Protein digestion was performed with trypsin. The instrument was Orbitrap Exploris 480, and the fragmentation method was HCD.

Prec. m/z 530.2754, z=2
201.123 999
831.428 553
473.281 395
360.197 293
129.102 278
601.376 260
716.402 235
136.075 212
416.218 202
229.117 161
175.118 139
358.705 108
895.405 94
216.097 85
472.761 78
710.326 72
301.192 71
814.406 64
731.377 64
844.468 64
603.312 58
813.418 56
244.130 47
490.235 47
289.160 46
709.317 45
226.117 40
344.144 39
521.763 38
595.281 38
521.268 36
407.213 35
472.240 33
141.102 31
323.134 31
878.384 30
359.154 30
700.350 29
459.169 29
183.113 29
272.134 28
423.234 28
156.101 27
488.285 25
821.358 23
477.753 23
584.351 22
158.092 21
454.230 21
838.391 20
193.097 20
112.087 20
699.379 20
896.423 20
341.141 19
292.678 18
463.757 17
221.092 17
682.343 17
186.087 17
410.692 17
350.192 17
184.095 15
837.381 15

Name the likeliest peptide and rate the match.
1) DIDDKIANR - secure, 99%

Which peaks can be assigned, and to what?
  112.09 immonium R-NH3
  158.09 y_1-NH3
  175.12 y_1
  186.09 internal AN
  201.12 a_2
  229.12 b_2
  244.13 internal DK
  272.13 y_2-NH3
  289.16 y_2
  292.68 y_5-NH3++
  301.19 y_5++
  344.14 b_3
  350.19 y_6-NH3++
  358.71 y_6++
  359.15 internal DDK
  360.20 y_3
  407.21 y_7-H2O++
  416.22 y_7++
  459.17 b_4
  463.76 y_8-H2O++
  472.24 internal IDDK
  472.76 y_8++
  473.28 y_4
  521.27 prec-H2O++
  521.76 prec-NH3++
  584.35 y_5-NH3
  601.38 y_5
  682.34 b_6-H2O
  699.38 y_6-NH3
  700.35 b_6
  716.40 y_6
  813.42 y_7-H2O
  814.41 y_7-NH3
  831.43 y_7

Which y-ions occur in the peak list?
y1, y2, y3, y4, y5, y6, y7 and y8.

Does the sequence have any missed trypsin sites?
Cleavage was missed after K5, for a total of 1.